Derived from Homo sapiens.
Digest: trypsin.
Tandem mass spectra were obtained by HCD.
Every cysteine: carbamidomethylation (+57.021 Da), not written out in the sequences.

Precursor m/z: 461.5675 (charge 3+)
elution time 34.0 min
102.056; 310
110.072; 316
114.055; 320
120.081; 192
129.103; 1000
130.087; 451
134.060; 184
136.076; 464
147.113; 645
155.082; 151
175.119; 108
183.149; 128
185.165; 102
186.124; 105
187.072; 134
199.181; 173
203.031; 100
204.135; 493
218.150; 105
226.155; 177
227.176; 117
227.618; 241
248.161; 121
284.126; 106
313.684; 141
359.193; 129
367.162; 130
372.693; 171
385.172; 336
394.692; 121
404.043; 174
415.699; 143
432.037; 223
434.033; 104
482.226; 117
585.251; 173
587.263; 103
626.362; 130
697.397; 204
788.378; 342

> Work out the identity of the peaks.
147.11 → y1
204.14 → y2
788.38 → y7
394.69 → y7++
155.08 → b2
284.13 → b3
385.17 → b4
482.23 → b5
129.10 → y1-H2O
130.09 → y1-NH3
186.12 → y2-H2O
367.16 → b4-H2O
585.25 → internal-PKDEN[+0.9840]
102.06 → E immonium

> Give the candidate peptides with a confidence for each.
PGETPLPKDEN[+0.9840]GK (0.99)

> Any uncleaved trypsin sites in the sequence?
Yes, 1; the enzyme did not cut after K8.

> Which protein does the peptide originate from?
Aldo-keto reductase family 1 member C4 (AKR1C4, P17516), residues 124 to 136.

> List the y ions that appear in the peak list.
y1, y2 and y7.

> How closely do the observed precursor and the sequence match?
We calculate m/z 461.5648, so the error is +5.9 ppm.